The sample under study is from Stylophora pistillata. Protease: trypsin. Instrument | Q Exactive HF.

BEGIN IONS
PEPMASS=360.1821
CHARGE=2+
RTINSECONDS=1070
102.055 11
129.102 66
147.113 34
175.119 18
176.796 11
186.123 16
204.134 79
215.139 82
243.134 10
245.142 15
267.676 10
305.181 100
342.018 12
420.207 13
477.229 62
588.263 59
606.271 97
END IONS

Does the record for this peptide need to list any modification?
Yes. What should be reported: deamidation on N4.

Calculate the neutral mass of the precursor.
718.350 Da, calculated as (m/z − 1.00728) × 2.

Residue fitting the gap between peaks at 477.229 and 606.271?
Subtraction gives 129.042, which matches the residue mass of glutamate (E) (129.043).

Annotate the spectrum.
147.11 y1, 204.13 y2, 305.18 y3, 420.21 y4, 477.23 y5, 606.27 y6, 243.13 b2, 129.10 y1-H2O, 186.12 y2-H2O, 588.26 y6-H2O, 215.14 a2, 102.06 immonium E

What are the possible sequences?
IEGN[Deamidated]TGK
P(correct): 0.99
Alternatives: nothing close

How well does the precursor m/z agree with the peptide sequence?
By calculation the m/z is 360.1821, which means an error of -0.1 ppm.